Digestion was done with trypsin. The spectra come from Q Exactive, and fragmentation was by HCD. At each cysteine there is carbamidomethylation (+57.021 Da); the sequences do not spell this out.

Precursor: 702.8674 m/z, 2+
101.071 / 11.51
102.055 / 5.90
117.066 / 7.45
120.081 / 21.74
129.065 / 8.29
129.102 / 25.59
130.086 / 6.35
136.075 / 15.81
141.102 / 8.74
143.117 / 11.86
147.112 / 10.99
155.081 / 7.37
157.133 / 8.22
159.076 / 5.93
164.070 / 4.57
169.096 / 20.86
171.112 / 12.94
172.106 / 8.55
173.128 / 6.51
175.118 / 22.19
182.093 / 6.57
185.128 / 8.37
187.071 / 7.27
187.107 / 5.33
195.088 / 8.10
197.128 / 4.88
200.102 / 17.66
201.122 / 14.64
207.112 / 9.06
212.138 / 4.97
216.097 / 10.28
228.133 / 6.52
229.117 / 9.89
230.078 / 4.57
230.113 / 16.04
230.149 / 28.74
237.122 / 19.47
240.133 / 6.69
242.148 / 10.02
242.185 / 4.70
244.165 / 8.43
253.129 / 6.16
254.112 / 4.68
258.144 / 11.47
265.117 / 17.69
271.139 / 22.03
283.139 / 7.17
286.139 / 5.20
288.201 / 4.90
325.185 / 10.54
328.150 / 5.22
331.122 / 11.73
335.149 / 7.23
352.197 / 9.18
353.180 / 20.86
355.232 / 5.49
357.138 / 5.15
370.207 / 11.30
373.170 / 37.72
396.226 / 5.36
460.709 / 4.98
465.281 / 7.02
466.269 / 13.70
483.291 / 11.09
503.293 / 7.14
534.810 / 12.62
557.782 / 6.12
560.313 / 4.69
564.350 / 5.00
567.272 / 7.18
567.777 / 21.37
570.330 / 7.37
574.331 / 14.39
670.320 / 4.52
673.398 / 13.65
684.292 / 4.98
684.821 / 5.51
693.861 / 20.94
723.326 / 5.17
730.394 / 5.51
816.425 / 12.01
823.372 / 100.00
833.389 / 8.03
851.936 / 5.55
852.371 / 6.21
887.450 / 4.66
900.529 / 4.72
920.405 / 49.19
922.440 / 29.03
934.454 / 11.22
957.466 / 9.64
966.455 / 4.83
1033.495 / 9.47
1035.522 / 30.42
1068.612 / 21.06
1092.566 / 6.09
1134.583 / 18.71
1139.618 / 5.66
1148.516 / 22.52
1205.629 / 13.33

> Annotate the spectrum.
y1 +R = 175.118; y2 +C = 335.149; y6 = 823.372; y7 +V = 922.440; y8 +L = 1035.522; y10 +AV = 1205.629; b2 +QA = 200.102; b3 +A = 271.139; b4 +V = 370.207; b5 +L = 483.291; b2-H2O = 182.093; b3-H2O = 253.129; b3-NH3 = 254.112; b4-H2O = 352.197; b4-NH3 = 353.180; b5-H2O = 465.281; b5-NH3 = 466.269; b6-H2O = 564.350; a1 = 101.071; a2 = 172.106; precursor-H2O²⁺ = 693.861; internal AAV = 242.148; internal AAVL = 355.232; immonium E = 102.055; immonium Y = 136.075

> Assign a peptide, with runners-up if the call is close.
1) QAAVLVPYVECR, probability 99%

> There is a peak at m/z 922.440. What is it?
Ion y7 is the peak at m/z 922.440: the last 7 residues (VPYVECR), charge 1+.

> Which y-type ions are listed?
y1, y2, y6, y7, y8 and y10.